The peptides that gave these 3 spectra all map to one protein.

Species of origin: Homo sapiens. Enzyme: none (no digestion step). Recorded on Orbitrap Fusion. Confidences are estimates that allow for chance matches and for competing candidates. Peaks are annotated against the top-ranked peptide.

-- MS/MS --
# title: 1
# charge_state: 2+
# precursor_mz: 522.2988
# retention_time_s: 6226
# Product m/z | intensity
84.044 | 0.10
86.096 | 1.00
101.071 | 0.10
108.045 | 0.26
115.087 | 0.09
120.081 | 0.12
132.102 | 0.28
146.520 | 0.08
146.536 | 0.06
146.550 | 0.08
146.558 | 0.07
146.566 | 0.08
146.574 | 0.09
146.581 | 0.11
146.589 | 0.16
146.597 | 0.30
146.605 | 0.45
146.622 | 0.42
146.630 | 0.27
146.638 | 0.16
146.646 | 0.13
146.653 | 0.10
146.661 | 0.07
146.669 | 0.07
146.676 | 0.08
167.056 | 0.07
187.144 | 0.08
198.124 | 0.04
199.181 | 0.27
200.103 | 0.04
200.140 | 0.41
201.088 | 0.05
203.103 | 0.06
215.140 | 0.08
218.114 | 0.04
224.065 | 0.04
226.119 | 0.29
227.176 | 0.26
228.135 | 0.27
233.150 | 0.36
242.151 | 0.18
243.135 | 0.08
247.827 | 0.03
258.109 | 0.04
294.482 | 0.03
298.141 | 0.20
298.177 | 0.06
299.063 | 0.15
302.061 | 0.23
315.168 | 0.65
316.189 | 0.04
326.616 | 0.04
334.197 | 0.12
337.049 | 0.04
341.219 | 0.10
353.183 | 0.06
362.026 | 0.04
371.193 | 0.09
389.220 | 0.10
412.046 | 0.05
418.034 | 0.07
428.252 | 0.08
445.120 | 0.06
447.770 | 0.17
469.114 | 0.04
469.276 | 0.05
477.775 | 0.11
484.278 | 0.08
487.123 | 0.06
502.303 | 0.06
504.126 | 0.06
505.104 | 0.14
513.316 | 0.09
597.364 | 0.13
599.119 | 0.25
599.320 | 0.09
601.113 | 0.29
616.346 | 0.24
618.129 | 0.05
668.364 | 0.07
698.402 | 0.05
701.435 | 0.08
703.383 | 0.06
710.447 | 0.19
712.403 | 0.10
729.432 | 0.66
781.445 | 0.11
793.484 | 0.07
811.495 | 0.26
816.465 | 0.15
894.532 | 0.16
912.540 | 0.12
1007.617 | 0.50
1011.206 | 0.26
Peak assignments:
m/z 84.044: Q-NH3 immonium
m/z 86.096: L/I immonium
m/z 101.071: Q immonium
m/z 120.081: F immonium
m/z 200.103: y2-H2O
m/z 200.140: a2
m/z 201.088: y2-NH3
m/z 218.114: y2
m/z 228.135: b2
m/z 298.141: y3-NH3
m/z 315.168: y3
m/z 341.219: b3
m/z 389.220: int. LQF
m/z 428.252: y4
m/z 469.276: b4
m/z 502.303: int. ILQF
m/z 599.320: b5-NH3
m/z 616.346: b5
m/z 701.435: a6
m/z 703.383: y6
m/z 712.403: b6-NH3
m/z 729.432: b6
m/z 816.465: y7
Assignment: NILQFLPQA (confident)

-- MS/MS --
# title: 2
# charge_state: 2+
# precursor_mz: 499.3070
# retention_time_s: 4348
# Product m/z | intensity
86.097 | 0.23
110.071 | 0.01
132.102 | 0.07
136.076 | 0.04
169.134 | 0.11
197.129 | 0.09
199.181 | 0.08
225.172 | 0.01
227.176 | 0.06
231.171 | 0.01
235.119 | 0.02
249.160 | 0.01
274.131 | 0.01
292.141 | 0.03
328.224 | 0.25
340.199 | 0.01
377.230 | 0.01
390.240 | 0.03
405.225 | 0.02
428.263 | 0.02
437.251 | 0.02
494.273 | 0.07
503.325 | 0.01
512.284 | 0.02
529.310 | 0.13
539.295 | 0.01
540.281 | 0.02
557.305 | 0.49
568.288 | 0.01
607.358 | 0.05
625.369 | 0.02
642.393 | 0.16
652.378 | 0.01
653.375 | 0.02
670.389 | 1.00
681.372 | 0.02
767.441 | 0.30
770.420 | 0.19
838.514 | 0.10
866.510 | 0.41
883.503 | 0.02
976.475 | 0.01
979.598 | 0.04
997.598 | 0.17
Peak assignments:
m/z 86.097: L/I immonium
m/z 132.102: y1
m/z 169.134: int. PV-CO
m/z 197.129: int. PV
m/z 231.171: y2
m/z 328.224: y3
m/z 428.263: b4
m/z 529.310: a5
m/z 539.295: b5-H2O
m/z 540.281: b5-NH3
m/z 557.305: b5
m/z 642.393: a6
m/z 652.378: b6-H2O
m/z 670.389: b6
m/z 767.441: b7
m/z 838.514: a8
m/z 866.510: b8
Assignment: RLASEIPVL (confident)

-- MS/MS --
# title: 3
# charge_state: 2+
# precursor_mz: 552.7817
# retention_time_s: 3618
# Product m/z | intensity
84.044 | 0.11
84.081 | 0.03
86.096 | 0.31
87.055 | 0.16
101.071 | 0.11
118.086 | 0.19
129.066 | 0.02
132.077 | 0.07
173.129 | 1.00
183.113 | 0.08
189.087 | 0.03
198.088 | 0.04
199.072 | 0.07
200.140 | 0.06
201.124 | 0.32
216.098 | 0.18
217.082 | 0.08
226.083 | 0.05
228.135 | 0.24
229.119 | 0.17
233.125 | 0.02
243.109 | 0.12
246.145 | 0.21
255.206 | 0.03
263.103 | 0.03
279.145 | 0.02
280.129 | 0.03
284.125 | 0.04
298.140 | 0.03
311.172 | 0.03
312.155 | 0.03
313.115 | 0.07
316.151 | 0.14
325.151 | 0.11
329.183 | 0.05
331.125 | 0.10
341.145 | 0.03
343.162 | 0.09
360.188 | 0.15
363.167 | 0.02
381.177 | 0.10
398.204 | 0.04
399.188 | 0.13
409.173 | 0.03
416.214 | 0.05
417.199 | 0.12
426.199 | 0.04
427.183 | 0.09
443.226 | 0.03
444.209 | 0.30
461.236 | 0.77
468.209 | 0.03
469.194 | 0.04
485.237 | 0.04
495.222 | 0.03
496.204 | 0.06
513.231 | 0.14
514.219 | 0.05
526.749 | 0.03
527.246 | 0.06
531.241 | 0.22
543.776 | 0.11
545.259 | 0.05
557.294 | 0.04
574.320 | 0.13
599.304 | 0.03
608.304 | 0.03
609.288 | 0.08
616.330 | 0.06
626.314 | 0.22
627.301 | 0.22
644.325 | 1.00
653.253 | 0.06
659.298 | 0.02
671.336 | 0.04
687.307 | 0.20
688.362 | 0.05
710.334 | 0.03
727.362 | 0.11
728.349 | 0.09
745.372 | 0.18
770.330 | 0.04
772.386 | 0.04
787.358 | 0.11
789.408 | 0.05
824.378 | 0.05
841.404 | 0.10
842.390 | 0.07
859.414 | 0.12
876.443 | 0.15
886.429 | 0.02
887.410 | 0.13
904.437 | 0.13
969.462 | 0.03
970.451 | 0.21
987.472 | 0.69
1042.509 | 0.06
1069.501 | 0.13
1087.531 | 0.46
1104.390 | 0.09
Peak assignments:
m/z 84.044: Q-NH3 immonium
m/z 86.096: L/I immonium
m/z 87.055: N immonium
m/z 101.071: Q immonium
m/z 118.086: y1
m/z 173.129: a2
m/z 183.113: b2-H2O
m/z 189.087: int. DT-CO
m/z 198.088: int. TN-H2O
m/z 199.072: int. DT-H2O
m/z 201.124: b2
m/z 216.098: int. TN
m/z 217.082: int. DT
m/z 228.135: y2-H2O
m/z 229.119: y2-NH3
m/z 243.109: int. NQ
m/z 246.145: y2
m/z 298.140: b3-H2O
m/z 311.172: int. TNI-H2O
m/z 313.115: int. DTN-H2O
m/z 316.151: b3
m/z 329.183: int. TNI
m/z 331.125: int. DTN
m/z 343.162: y3-NH3
m/z 360.188: y3
m/z 399.188: b4-H2O
m/z 417.199: b4
m/z 443.226: y4-H2O
m/z 444.209: y4-NH3
m/z 461.236: y4
m/z 513.231: b5-H2O
m/z 514.219: b5-NH3
m/z 531.241: b5
m/z 543.776: prec-H2O 2+
m/z 557.294: y5-NH3
m/z 574.320: y5
m/z 616.330: a6
m/z 626.314: b6-H2O
m/z 627.301: b6-NH3
m/z 644.325: b6
m/z 671.336: y6-NH3
m/z 688.362: y6
m/z 727.362: b7-H2O
m/z 728.349: b7-NH3
m/z 745.372: b7
m/z 772.386: y7-NH3
m/z 789.408: y7
m/z 841.404: b8-H2O
m/z 842.390: b8-NH3
m/z 859.414: b8
m/z 886.429: y8-H2O
m/z 887.410: y8-NH3
m/z 904.437: y8
m/z 969.462: b9-H2O
m/z 970.451: b9-NH3
m/z 987.472: b9
Assignment: SLDTNITNQV (confident)

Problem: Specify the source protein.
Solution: DNA polymerase epsilon catalytic subunit A (POLE, Q07864).